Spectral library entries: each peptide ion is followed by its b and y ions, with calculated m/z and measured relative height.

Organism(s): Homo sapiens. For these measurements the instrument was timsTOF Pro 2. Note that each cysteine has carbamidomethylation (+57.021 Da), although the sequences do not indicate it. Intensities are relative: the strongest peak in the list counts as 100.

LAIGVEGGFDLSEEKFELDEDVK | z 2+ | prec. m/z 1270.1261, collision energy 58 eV
246.181,84% y2
454.302,100% b5
583.345,69% b6
640.366,72% b7
718.362,38% y6
959.483,72% b10
1072.567,53% b11
1122.568,10% y9
1467.685,41% y12

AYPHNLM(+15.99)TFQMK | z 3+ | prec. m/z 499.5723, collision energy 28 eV
235.108,85% b2
235.113,55% b4++
278.153,63% y2
406.212,39% y3
422.195,51% b7++
553.280,45% y4
583.262,86% b5
583.278,70% y9++
631.805,100% y10++
654.328,78% y5
696.346,39% b6
713.336,38% y11++
801.363,28% y6
843.382,78% b7
914.447,24% y7
1028.490,49% y8
1165.549,20% y9

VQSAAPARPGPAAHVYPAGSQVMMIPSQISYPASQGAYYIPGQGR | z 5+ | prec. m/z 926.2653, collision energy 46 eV
417.220,32% y4
457.241,26% b5
514.273,100% y5
541.275,15% y10++
627.357,44% y6
656.349,35% b14++
705.884,32% b15++
732.865,35% y14++
781.432,27% b8
787.415,24% b16++
790.421,47% y7
814.397,35% y15++
914.455,29% y17++
953.484,30% y8
1007.516,36% b21++
1022.000,8% y19++
1024.521,21% y9
1057.051,32% b22++
1070.526,34% y20++
1081.542,32% y10
1122.571,36% b23++
1174.633,22% b13
1188.091,65% b24++
1192.589,34% y22++
1244.633,8% b25++
1296.633,23% y12
1336.675,16% b27++
1410.760,15% b15
1464.723,12% y14
1627.786,22% y15

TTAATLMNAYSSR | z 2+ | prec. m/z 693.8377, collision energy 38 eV
274.140,28% b3
345.177,23% b4
349.183,25% y3
446.225,24% b5
512.246,21% y4
559.309,26% b6
583.283,33% y5
697.326,43% y6
828.367,54% y7
875.429,6% b9
941.451,100% y8
1042.499,27% y9
1113.536,23% y10
1184.573,21% y11
1285.620,20% y12

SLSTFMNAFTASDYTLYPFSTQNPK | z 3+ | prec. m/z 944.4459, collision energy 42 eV
244.166,42% y2
358.208,6% y3
389.203,50% b4
459.738,40% y8++
486.267,28% y4
536.271,30% b5
541.269,61% y9++
587.315,44% y5
667.312,59% b6
674.347,35% y6
729.867,71% y12++
821.415,32% y7
852.392,19% b8
918.468,100% y8
999.460,16% b9
1081.531,39% y9
1100.508,31% b10
1171.545,35% b11
1194.615,43% y10
1373.604,16% b13
1458.726,32% y12

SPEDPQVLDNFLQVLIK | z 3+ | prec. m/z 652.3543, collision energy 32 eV
314.135,31% b3
429.162,6% b4
472.349,39% y4
600.408,42% y5
654.273,44% b6
713.492,35% y6
753.341,100% b7
860.560,19% y7
974.603,34% y8
981.452,29% b9
1089.630,35% y9
1202.714,31% y10

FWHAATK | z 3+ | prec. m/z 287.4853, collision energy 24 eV
248.160,100% y2
264.150,94% y5++
319.198,77% y3
390.235,90% y4
471.214,64% b3
527.294,90% y5
542.251,58% b4

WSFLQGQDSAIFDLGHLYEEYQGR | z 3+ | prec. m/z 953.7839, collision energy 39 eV
421.187,61% b3
523.262,100% y4
534.271,48% b4
626.291,65% y10++
652.305,80% y5
662.330,47% b5
682.833,59% y11++
719.351,64% b6
740.347,64% y12++
781.348,72% y6
813.881,76% y13++
847.410,16% b7
901.928,62% b16++
905.942,90% y15++
944.411,24% y7
949.458,50% y16++
958.471,56% b17++
962.437,31% b8
1006.971,65% y17++
1057.495,38% y8
1071.000,44% y18++
1099.511,100% y19++
1104.523,27% b19++
1120.506,32% b10
1163.540,73% y20++
1220.082,35% y21++
1233.590,59% b11
1250.576,40% b21++
1251.575,43% y10
1293.617,27% y22++
1337.133,42% y23++
1479.686,47% y12

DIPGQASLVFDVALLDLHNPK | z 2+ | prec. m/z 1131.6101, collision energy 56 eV
326.171,100% b3
358.208,97% y3
383.193,46% b4
495.267,58% y4
511.251,58% b5
582.288,46% b6
608.352,72% y5
669.320,52% b7
723.378,91% y6
782.404,40% b8
836.462,50% y7
881.473,46% b9
949.547,79% y8
1020.584,63% y9
1028.541,58% b10
1119.652,17% y10
1143.568,8% b11
1234.679,9% y11
1381.747,56% y12
1480.816,62% y13
1680.932,50% y15